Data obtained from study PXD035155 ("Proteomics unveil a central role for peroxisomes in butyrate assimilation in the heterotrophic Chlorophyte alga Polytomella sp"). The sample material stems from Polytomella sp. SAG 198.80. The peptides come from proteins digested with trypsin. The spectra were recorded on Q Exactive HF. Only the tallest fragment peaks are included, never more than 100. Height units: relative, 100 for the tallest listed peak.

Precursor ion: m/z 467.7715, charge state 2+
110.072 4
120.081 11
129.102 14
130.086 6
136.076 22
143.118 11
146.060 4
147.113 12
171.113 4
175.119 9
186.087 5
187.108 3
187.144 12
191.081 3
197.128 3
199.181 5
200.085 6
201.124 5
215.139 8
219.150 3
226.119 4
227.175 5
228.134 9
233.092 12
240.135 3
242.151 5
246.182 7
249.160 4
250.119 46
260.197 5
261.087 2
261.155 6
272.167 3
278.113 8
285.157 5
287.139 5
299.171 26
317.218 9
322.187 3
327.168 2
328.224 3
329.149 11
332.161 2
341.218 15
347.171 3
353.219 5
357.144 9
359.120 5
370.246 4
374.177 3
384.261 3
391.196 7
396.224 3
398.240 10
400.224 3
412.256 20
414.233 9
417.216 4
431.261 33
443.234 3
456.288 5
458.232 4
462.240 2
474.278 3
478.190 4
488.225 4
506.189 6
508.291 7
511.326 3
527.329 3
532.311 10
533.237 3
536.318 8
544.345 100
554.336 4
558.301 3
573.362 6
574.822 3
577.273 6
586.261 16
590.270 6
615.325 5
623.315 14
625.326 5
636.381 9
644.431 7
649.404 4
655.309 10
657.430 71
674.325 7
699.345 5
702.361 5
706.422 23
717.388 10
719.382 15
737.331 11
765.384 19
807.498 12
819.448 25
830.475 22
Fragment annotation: 147.113 y1+ | 246.182 y2+ | 317.218 y3+ | 431.261 y4+ | 544.345 y5+ | 657.430 y6+ | 278.113 b2+ | 391.196 b3+ | 129.102 y1-H2O+ | 130.086 y1-NH3+ | 414.233 y4-NH3+ | 261.087 b2-NH3+ | 250.119 a2+ | 285.157 NAV internal | 299.171 LNA internal | 341.218 ILN internal | 398.240 LNAV internal | 412.256 ILNA internal | 136.076 immonium Y
Best match: NYILNAVK, firm
Mods: none
Chemical formula: C43H71N11O12
Precursor mass error: +0.1 ppm
Bonds covered: 6 of 7
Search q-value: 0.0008
From protein: T-complex protein 1 subunit delta (PPAR00522_LOCUS16894, A0A7S0VJK2)
Residues the ladder does not order: N1-Y2